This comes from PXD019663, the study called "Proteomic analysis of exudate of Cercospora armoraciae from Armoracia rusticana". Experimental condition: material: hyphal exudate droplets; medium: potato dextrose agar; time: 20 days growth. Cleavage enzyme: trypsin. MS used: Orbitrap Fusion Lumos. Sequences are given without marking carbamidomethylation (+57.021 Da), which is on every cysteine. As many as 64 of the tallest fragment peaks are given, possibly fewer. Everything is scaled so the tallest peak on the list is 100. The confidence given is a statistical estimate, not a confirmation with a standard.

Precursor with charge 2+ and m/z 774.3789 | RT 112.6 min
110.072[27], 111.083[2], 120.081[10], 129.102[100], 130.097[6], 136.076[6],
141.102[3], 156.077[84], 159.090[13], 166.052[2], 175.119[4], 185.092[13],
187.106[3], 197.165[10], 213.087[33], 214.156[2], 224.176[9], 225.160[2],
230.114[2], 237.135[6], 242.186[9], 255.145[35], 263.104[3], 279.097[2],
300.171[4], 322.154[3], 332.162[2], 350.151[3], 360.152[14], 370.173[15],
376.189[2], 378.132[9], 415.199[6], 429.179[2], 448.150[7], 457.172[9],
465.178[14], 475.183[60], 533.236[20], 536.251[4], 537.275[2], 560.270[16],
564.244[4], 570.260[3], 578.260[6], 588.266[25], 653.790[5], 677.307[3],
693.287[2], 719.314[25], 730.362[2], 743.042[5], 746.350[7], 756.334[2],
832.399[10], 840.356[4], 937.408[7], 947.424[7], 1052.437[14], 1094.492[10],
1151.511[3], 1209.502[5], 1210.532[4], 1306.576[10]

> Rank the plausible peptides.
#1 KLPDFDIWYDVH [99%]

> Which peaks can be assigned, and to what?
110.072 [immonium H], 120.081 [immonium F], 136.076 [immonium Y], 156.077 [y1], 159.090 [immonium W], 185.092 [internal PD-28], 213.087 [internal PD], 224.176 [b2-18], 225.160 [b2-17], 237.135 [y2-18], 242.186 [b2], 255.145 [y2], 263.104 [internal DF], 279.097 [internal YD], 300.171 [internal IW], 322.154 [internal WY-28], 350.151 [internal WY], 370.173 [y3], 376.189 [internal FDI], 378.132 [internal DFD], 415.199 [internal DIW], 465.178 [internal WYD], 475.183 [internal PDFD], 533.236 [y4], 564.244 [internal WYDV], 578.260 [internal DIWY], 588.266 [internal PDFDI], 653.790 [y10^2], 719.314 [y5], 832.399 [y6], 947.424 [y7], 1094.492 [y8], 1306.576 [y10]

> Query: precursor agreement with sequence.
From the calculated m/z, 774.3801, an error of -1.5 ppm follows.